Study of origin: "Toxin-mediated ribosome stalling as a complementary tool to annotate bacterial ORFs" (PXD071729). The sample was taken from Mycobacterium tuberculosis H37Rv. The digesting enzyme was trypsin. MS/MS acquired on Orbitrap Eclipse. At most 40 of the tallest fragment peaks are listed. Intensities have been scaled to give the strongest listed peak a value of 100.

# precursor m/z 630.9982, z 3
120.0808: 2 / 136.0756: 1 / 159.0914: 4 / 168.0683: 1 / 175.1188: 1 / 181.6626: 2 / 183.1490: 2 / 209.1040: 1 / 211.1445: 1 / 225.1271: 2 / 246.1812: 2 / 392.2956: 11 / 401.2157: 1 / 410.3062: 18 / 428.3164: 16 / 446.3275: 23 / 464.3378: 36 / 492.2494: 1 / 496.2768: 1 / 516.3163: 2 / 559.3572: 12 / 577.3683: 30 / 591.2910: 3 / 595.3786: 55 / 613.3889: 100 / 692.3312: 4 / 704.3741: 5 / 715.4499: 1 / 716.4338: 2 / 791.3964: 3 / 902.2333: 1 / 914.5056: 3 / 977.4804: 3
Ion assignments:
246.1812 y2
492.2494 y4
692.3312 y6
791.3964 y7
977.4804 y8
209.1040 b2
591.2910 b6
704.3741 b7
401.2157 b8++
914.5056 b9
159.0914 immonium W
Putative peptide: AHPADVLPLWVAEMDVK (probable)
PTMs: none | Calculated mass: 1889.9710 Da | Mass error: +1.0 ppm | Intensity explained: 8% | Cleavages seen: 9 of 16 | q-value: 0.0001 | Protein match: Putative cystathionine beta-lyase (Rv2294, P9WQ83) | Protein positions: 25-41 | Observed mass: 1889.973 Da | Residues whose order the peaks leave open: A1-H2, P3-V6, A12-E13, M14-D15, V16-K17